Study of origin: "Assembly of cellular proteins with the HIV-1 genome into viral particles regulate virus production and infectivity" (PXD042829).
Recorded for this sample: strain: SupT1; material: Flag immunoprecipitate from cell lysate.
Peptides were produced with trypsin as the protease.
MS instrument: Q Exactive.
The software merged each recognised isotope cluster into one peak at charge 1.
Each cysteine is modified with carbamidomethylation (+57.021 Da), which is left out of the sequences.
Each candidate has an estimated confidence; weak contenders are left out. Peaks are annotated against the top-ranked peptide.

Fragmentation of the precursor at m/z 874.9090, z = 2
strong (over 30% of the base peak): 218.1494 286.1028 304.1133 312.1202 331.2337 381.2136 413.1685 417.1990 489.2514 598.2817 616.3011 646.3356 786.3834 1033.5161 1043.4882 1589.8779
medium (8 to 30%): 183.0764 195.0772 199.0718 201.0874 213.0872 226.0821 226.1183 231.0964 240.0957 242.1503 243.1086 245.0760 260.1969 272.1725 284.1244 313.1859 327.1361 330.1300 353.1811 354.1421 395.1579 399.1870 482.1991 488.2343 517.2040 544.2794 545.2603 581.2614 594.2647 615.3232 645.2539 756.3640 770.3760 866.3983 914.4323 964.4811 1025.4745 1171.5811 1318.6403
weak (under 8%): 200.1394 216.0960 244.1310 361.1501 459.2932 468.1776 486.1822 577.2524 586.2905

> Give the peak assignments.
* 183.0764 = b2-H2O
* 200.1394 = y2-H2O
* 201.0874 = b2
* 218.1494 = y2
* 243.1086 = internal GNA
* 312.1202 = b3-H2O
* 330.1300 = b3
* 381.2136 = y3
* 413.1685 = b4-H2O
* 544.2794 = y4
* 586.2905 = y10²⁺
* 594.2647 = b11-H2O²⁺
* 598.2817 = y5-NH3
* 615.3232 = y5
* 786.3834 = y7
* 866.3983 = parent-NH3²⁺
* 914.4323 = y8
* 1025.4745 = y9-H2O
* 1043.4882 = y9
* 1171.5811 = y10
* 1318.6403 = y11

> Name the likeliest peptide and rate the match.
EAETFKEQGNAYYAK
Posterior probability: 0.99

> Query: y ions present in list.
y2, y3, y4, y5, y7, y8, y9, y10 and y11.

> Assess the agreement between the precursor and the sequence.
The theoretical m/z is 874.9099, which gives an error of -1.1 ppm.